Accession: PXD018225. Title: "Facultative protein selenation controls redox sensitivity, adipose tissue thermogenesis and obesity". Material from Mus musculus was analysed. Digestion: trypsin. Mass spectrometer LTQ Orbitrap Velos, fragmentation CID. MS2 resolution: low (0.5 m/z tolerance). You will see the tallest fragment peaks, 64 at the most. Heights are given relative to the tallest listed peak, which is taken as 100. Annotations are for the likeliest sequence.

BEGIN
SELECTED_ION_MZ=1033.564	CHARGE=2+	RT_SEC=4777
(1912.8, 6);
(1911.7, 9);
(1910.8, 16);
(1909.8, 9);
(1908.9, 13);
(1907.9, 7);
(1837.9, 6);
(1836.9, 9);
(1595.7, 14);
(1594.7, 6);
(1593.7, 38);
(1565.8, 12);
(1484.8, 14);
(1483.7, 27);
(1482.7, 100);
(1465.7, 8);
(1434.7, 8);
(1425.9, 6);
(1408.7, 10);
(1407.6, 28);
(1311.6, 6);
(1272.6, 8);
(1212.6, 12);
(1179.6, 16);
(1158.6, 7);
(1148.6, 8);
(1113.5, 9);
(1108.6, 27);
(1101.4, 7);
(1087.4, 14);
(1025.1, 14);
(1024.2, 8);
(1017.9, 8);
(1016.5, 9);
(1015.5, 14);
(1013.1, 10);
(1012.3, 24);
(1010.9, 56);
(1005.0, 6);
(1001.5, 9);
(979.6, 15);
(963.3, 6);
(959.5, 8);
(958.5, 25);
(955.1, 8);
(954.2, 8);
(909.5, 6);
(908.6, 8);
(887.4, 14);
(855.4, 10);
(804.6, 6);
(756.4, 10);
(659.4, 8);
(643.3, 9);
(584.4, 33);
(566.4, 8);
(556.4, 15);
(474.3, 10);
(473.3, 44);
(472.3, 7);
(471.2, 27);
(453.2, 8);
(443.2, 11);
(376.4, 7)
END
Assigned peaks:
376.4: y(1) +K(+229.16)
473.3: y(2) +P
659.4: y(3) +W
887.4: y(4) +C(+125.05)
958.5: y(5) +A
1087.4: y(6) +E
1158.6: y(7) +A
1272.6: y(8) +N
1482.7: y(10) +PL
1595.7: y(11) +L
471.2: b(3) +(+229.16)-PGS
584.4: b(4) +L
908.6: b(7) +PLN
979.6: b(8) +A
1108.6: b(9) +E
1179.6: b(10) +A
1407.6: b(11) +C(+125.05)
1593.7: b(12) +W
1465.7: y(10)-NH3
453.2: b(3)-H2O
566.4: b(4)-H2O
443.2: a(3)
556.4: a(4)
1565.8: a(12)
472.3: b(3) iso1
474.3: y(2) iso1
909.5: b(7) iso1
959.5: y(5) iso1
1408.7: b(11) iso1
1483.7: y(10) iso1
1594.7: b(12) iso1
Peptide matches:
1) (+229.16)-PGSLPLNAEAC(+125.05)WPK(+229.16) (99%)
Mods: a TMT 6/10/11-plex tag on the N-terminus, N-ethylmaleimide on C11 and a TMT 6/10/11-plex tag on K14
Intensity explained: 61%
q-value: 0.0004
Source protein: Hydroxymethylglutaryl-CoA synthase, cytoplasmic (Hmgcs1, Q8JZK9)
Position in protein: 2-15
Order not shown by the fragments: P1-S3, P5-L6